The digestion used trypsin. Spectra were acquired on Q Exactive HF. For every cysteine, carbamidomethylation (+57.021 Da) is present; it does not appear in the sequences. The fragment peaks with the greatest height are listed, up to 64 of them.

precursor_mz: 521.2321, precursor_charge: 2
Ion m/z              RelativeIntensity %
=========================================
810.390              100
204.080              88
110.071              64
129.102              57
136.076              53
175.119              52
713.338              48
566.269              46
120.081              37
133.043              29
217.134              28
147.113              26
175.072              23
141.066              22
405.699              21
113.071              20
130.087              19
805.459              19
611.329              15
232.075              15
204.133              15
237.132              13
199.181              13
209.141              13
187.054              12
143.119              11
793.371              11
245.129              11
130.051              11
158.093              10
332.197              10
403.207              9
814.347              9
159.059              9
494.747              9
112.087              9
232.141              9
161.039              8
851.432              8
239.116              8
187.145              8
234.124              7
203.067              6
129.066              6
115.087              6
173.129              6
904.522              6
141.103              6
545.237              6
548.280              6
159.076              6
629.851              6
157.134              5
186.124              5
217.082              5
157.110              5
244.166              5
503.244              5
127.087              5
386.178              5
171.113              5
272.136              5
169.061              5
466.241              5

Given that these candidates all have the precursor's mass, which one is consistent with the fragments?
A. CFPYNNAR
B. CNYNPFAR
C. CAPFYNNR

CAPFYNNR, choice C.

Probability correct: 99%
Peaks accounted for:
175.12,y1+ +R
403.21,y3+ +NN
566.27,y4+ +Y
713.34,y5+ +F
810.39,y6+ +P
405.70,y6++
232.08,b2+ +CA
157.11,y1-H2O+
158.09,y1-NH3+
272.14,y2-NH3+
386.18,y3-NH3+
793.37,y6-NH3+
133.04,a1+
204.08,a2+
217.13,int PF-CO
245.13,int PF
112.09,imm(R-NH3)
120.08,imm(F)
136.08,imm(Y)